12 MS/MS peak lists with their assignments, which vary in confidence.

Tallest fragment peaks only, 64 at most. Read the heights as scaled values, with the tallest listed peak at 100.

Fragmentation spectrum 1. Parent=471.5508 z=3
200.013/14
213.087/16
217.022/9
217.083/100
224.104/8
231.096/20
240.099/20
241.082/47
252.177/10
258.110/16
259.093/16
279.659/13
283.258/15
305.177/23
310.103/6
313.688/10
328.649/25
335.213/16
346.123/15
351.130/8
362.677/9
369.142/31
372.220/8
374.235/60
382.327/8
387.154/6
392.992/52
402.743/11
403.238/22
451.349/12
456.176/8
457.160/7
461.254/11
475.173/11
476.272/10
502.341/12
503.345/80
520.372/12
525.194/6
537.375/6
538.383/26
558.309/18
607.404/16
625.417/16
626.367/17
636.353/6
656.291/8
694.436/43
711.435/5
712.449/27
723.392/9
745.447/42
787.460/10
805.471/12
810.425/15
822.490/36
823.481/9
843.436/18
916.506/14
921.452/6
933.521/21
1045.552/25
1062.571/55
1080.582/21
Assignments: y2 +K(+4)K(+4) 283.258, y3 +V 382.327, y5 +SS(ph) 636.353, y6 +S 723.392, y7 +S 810.425, b2 +SE 217.083, b3 +E 346.123, b4 +E 475.173, y4-98 451.349, y5-98 538.383, y6-98 625.417, y7-98 712.449, y8-17 921.452, b4-18 457.160, int(EEQ-18) 369.142, int(EEQ) 387.154
Call: SEEEQSSSS(ph)VK(+4)K(+4)
Certainty: 0.80
Could also be: SEEEQSSS(ph)SVK(+4)K(+4) (0.15)
Observed mass: 1411.631 Da

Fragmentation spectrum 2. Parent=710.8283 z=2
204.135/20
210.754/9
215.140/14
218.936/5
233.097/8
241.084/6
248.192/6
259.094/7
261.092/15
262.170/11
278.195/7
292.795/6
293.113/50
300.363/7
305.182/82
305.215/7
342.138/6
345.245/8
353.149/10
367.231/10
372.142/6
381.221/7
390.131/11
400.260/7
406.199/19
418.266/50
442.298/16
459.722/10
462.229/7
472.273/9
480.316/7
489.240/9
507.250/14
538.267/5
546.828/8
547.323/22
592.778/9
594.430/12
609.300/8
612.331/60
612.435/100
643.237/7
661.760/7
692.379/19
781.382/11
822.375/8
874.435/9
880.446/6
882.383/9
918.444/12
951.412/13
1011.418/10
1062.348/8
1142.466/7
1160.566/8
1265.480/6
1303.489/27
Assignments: y6 781.382, y7 +H 918.444, y7^2 459.722, y9 +EL 1160.566, b2 +ME 261.092, b3 +E 390.131, b7 882.383, b8 +E 1011.418, b9 +M 1142.466, y2-17 262.170, y8-18^2 507.250, a2 233.097
Call: MEELHNQEMQK(+4)
Certainty: 0.90
Monoisotopic mass: 1419.6424 Da
Observed mass: 1419.642 Da

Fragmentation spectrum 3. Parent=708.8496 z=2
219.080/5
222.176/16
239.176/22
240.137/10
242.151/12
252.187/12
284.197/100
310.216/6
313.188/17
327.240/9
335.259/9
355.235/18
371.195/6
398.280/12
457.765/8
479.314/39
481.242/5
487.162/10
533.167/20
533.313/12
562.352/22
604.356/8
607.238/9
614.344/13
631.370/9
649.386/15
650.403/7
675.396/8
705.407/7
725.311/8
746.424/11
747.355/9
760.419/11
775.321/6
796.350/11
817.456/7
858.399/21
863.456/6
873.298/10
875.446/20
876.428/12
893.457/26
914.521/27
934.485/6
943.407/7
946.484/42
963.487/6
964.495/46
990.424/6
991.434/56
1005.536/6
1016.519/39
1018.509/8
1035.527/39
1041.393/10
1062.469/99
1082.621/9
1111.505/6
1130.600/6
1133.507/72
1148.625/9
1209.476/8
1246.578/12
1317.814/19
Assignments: y2 +AK(+4) 222.176, y3 +I 335.259, y5 +GS 479.314, y7 +S(ph)T 747.355, y9 +DE 991.434, y10 +A 1062.469, y11 +A 1133.507, y12 +L 1246.578, b3 +GIL 284.197, b4 +A 355.235, y6-18 562.352, y7-98 649.386, y8-18 858.399, y9-98 893.457, y10-98 964.495, y11-98 1035.527, y12-98 1148.625, a4 327.240, int(LAAD) 371.195
Call: GILAADES(ph)TGSIAK(+4)
Certainty: 0.55
Could also be: GILAADEST(ph)GSIAK(+4) (0.45)
Observed mass: 1415.685 Da

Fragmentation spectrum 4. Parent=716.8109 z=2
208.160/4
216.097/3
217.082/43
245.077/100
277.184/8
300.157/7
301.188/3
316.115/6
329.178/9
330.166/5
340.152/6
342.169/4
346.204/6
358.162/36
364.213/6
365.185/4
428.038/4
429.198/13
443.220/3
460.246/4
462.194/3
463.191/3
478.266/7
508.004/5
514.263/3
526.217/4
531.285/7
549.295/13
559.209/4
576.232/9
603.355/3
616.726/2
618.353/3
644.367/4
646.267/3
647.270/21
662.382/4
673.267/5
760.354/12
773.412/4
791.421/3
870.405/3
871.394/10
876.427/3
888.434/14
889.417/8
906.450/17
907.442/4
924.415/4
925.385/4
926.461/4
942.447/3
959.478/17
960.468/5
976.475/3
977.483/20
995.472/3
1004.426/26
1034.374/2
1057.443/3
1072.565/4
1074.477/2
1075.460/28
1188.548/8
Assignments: y2 +GK(+4) 208.160, y4 +SS(ph) 462.194, y5 +N 576.232, y6 +A 647.270, y7 +I 760.354, y9 +DE 1004.426, y10 +A 1075.460, y11 +L 1188.548, b2 +DE 245.077, b3 +L 358.162, b4 +A 429.198, b6 +DE 673.267, y3-98 277.184, y4-98 364.213, y5-17 559.209, y6-98 549.295, y7-98 662.382, y8-98 791.421, y8-18 871.394, y9-98 906.450, y10-98 977.483, y10-18 1057.443, b3-18 340.152, b5-18 526.217, a2 217.082, a3 330.166, int(LAD) 300.157, int(ADE) 316.115, y9-98 iso1 907.442
Call: DELADEIANSS(ph)GK(+4)
Certainty: 0.70
Could also be: DELADEIANS(ph)SGK(+4) (0.30)
Observed mass: 1431.607 Da

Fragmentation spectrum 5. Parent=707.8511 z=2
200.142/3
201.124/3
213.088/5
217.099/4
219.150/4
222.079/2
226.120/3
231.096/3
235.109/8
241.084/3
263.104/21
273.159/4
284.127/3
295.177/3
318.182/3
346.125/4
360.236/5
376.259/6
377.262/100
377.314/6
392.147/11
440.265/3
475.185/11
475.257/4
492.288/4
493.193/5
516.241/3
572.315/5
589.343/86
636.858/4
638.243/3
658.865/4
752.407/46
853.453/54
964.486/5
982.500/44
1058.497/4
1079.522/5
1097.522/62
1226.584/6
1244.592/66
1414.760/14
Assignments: y3 +PVR(+6) 377.262, y4 +D 492.288, y5 +P 589.343, y6 +Y 752.407, y7 +T 853.453, y8 +E 982.500, y9 +D 1097.522, y10 +F 1244.592, b3 +AVF 318.182, y3-17 360.236, y5-17 572.315, y8-18 964.486, y9-18 1079.522, y10-18 1226.584, int(PD) 213.088, int(ET) 231.096, int(FD-28) 235.109, int(FD) 263.104, int(DET) 346.125, int(FDE) 392.147, int(FDET) 493.193
Call: AVFDETYPDPVR(+6)
Certainty: 0.99
Monoisotopic mass: 1413.6872 Da
Observed mass: 1413.688 Da

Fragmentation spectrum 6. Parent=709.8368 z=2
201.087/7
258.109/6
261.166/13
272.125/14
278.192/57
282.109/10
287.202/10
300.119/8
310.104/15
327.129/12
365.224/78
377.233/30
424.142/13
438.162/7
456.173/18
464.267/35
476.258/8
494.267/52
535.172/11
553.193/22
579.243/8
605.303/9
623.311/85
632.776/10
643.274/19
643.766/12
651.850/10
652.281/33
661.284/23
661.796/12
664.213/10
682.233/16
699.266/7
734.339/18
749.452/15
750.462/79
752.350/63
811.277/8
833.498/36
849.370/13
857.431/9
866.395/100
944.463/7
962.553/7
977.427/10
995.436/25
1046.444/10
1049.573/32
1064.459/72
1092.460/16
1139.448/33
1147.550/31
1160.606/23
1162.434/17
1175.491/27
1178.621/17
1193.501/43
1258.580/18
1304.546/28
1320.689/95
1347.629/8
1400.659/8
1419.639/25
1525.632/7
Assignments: y3 +PEK(+4) 377.233, y4 +S 464.267, y7 +PGK(+4) 750.462, y10 +SET(ph) 1147.550, y12 +AE 1347.629, b3 +AAE 272.125, y8-98 833.498, y10-98 1049.573, y11-98 1178.621, y11-18 1258.580, b9-98 857.431, b10-98 944.463, int(PGK(+4)) 287.202
Call: AAESET(ph)PGK(+4)SPEK(+4)
Certainty: 0.98
Monoisotopic mass: 1417.6578 Da
Observed mass: 1417.659 Da

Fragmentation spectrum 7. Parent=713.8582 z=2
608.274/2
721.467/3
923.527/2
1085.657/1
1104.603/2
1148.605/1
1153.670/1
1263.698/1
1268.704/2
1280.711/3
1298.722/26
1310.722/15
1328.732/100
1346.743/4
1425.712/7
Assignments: y6 721.467, y8 +SD 923.527, y9 +R(+6) 1085.657, b6-98 608.274, b11-98 1148.605
Call: S(ph)SSR(+6)SDLSVIQR(+6)
Certainty: 0.40
Could also be: SS(ph)SR(+6)SDLSVIQR(+6) (0.25); SSS(ph)R(+6)SDLSVIQR(+6) (0.25)
Observed mass: 1425.702 Da

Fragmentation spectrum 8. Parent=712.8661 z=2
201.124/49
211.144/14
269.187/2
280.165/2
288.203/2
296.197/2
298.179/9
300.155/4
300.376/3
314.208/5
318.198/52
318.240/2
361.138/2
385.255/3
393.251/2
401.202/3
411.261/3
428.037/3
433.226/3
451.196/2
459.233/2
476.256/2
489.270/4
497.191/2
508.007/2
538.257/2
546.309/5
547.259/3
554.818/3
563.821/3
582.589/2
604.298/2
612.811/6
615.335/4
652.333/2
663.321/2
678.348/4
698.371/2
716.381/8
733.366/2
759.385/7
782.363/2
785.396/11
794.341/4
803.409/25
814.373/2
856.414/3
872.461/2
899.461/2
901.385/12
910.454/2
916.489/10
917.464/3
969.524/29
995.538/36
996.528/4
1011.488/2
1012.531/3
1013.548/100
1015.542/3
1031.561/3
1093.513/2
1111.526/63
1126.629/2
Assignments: y2 +HR(+6) 318.198, y3 +D 433.226, y4 +L 546.309, y7 +STS(ph) 901.385, y7^2 451.196, y9 +PL 1111.526, y10^2 +L 612.811, b2 +SL 201.124, b3 +L 314.208, b4 +P 411.261, y5-98 615.335, y6-98 716.381, y7-98 803.409, y8-98 916.489, y9-98 1013.548, y9-18 1093.513, y9-18^2 547.259, y10-98 1126.629, y10-98^2 563.821, y10-17^2 604.298, b3-18 296.197, b4-18 393.251, int(LP) 211.144, int(PLS-18) 280.165, int(PLS) 298.179
Call: SLLPLSTS(ph)LDHR(+6)
Certainty: 0.80
Could also be: SLLPLST(ph)SLDHR(+6) (0.15)
Observed mass: 1423.718 Da

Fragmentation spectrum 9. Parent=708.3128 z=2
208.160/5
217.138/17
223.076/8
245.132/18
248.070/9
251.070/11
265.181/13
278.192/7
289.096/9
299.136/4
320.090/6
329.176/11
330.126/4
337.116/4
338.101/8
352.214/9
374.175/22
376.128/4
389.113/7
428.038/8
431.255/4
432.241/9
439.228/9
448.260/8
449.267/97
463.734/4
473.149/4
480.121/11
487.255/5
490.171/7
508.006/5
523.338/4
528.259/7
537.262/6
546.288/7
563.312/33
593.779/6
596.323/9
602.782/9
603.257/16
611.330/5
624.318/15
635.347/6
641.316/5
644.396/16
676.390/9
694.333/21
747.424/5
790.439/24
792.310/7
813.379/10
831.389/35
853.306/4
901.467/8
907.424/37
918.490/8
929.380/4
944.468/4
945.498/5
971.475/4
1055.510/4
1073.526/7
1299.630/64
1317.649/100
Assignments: y2 +GK(+4) 208.160, y8 792.310, b2 +LM 245.132, b3 +E 374.175, b4 +L 487.255, b5 +H 624.318, y8-98 694.333, y9-98 831.389, y10-98 944.468, y11-98 1073.526, y11-98^2 537.262, y12-98^2 602.782, a2 217.138, a5 596.323
Call: LMELHGEGS(ph)SSGK(+4)
Certainty: 0.45
Could also be: LMELHGEGSSS(ph)GK(+4) (0.30); LMELHGEGSS(ph)SGK(+4) (0.25)
Observed mass: 1414.611 Da

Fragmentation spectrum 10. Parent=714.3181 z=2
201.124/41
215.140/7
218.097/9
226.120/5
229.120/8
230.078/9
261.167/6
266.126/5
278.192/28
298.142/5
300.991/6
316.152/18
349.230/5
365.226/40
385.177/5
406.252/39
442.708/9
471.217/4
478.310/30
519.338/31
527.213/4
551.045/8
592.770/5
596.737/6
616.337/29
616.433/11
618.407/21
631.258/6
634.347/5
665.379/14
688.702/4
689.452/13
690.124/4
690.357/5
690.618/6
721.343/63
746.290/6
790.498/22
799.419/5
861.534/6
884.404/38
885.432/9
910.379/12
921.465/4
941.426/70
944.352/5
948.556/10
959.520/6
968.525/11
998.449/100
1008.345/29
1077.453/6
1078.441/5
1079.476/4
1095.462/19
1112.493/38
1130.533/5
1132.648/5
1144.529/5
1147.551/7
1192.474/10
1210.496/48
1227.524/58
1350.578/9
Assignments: y2 +PR(+6) 278.192, y3 +S 365.226, y4 +I 478.310, y5 +Y(ph) 721.343, y6 +Y 884.404, y6^2 442.708, y7 +G 941.426, y7^2 471.217, y8 +G 998.449, y9 +N 1112.493, y10 +D 1227.524, b2 +SL 201.124, b3 +D 316.152, y2-17 261.167, y9-17 1095.462, y10-17 1210.496, b3-18 298.142, b6-17 527.213, int(LD) 229.120, int(DN) 230.078
Call: SLDNGGYY(ph)ISPR(+6)
Certainty: 0.98
Monoisotopic mass: 1426.6225 Da
Observed mass: 1426.622 Da

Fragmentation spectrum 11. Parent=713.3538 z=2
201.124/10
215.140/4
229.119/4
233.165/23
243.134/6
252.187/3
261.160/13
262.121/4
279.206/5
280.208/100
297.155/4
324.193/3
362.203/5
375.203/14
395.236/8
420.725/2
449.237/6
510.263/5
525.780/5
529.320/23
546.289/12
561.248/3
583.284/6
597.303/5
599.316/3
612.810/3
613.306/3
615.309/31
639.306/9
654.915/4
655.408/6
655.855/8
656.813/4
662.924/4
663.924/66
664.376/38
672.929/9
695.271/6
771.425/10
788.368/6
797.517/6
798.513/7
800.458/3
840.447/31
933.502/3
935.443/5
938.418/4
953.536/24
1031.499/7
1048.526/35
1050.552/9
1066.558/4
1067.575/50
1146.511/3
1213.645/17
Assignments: y2 +VR(+6) 280.208, y3 +D 395.236, y4 +D 510.263, y5 +E 639.306, y6 +K(+4) 771.425, y7 +S(ph) 938.418, y9^2 +NL 583.284, y10^2 +F 656.813, b2 +LF 261.160, b3 +N 375.203, b9 1146.511, y7-98 840.447, y7-98^2 420.725, y8-98 953.536, y9-98 1067.575, b8-98 933.502, b9-98 1048.526, a2 233.165, parent-98^2 664.376, int(FN) 262.121
Call: LFNLS(ph)K(+4)EDDVR(+6)
Certainty: 0.99
Monoisotopic mass: 1424.6946 Da
Observed mass: 1424.693 Da

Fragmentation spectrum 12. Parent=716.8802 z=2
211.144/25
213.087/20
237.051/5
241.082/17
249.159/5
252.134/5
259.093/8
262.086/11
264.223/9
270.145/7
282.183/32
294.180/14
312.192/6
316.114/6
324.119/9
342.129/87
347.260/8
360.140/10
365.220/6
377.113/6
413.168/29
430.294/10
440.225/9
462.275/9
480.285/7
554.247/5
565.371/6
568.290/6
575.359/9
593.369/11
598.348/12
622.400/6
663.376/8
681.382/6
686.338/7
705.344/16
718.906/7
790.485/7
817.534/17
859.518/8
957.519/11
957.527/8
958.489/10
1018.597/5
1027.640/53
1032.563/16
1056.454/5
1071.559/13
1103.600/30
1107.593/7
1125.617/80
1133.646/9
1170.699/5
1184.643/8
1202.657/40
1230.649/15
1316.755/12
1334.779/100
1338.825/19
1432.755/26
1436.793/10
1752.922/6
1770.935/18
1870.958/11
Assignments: y2 +LK(+4) 264.223, y7 817.534, y9 +SN 1018.597, y10 +D 1133.646, b9 1056.454, y11-98 1202.657, b9-98 958.489, b10-98 1071.559, b11-98 1184.643, parent 1432.755
Call: K(+4)S(ph)DSNPLTEILK(+4)
Certainty: 0.75
Could also be: K(+4)SDS(ph)NPLTEILK(+4) (0.15)
Observed mass: 1431.746 Da

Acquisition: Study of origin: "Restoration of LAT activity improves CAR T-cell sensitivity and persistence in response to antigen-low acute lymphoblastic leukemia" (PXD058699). Biological source: Homo sapiens. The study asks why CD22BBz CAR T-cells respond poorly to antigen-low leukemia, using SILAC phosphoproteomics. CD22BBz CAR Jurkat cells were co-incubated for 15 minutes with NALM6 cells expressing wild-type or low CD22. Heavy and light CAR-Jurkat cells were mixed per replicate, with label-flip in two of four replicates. Proteins were digested with trypsin. Source instrument: Q Exactive HF-X. The software merged each recognised isotope cluster into one peak at charge 1.